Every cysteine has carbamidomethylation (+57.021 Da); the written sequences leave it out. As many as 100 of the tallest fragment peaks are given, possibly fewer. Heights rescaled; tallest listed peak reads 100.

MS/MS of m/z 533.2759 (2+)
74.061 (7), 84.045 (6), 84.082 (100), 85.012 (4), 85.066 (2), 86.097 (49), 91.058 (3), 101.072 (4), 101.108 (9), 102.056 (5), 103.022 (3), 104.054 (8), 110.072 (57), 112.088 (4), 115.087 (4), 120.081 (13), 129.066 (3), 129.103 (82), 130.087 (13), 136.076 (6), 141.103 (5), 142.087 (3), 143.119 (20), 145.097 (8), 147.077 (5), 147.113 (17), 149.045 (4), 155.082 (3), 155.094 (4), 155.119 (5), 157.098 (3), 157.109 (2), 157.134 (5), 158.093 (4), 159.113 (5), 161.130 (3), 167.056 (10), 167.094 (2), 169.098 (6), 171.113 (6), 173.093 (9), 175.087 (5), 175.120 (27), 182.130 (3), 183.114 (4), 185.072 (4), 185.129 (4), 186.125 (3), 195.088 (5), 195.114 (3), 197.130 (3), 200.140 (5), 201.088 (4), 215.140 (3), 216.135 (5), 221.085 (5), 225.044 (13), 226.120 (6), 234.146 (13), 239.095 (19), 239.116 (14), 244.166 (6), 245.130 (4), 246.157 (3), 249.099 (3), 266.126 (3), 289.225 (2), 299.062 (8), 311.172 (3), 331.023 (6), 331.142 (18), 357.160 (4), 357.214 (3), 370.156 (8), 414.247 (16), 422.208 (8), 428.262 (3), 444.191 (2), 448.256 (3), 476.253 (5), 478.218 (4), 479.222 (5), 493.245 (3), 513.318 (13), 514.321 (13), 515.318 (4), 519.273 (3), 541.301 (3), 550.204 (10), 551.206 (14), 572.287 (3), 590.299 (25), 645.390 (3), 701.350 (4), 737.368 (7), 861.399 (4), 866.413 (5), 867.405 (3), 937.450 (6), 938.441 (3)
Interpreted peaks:
147.113 y(1)
234.146 y(2)
422.208 y(4)
493.245 y(5)
590.299 y(6)
737.368 y(7)
866.413 y(8)
937.450 y(9)
200.140 b(2)
476.253 b(4)
129.103 y(1)-18
130.087 y(1)-17
216.135 y(2)-18
572.287 y(6)-18
182.130 b(2)-18
183.114 b(2)-17
311.172 b(3)-18
101.108 a(1)
448.256 a(4)
84.045 E-18 immonium
84.082 K-17 immonium
102.056 E immonium
104.054 M immonium
120.081 F immonium
Possible peptides: {"KAEFPAGMSK": "99%"}
Error: +4.5 ppm
Share of listed intensity explained: 39%
Backbone bonds with an ion: 8 of 9
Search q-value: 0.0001
Measured neutral mass: 1064.537 Da
Residues whose order the peaks leave open: G7-M8

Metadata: Species in the dataset: Candidatus Kuenenia stuttgartensis and Candidatus Brocadia sapporoensis. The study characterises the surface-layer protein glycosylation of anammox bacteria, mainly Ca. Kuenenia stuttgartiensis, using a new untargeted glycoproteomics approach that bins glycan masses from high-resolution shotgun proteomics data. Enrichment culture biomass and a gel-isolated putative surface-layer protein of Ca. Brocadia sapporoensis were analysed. Recorded for this sample: material: enrichment culture biomass. Cleavage enzyme: trypsin. Spectra were acquired by HCD fragmentation; the instrument was Q Exactive.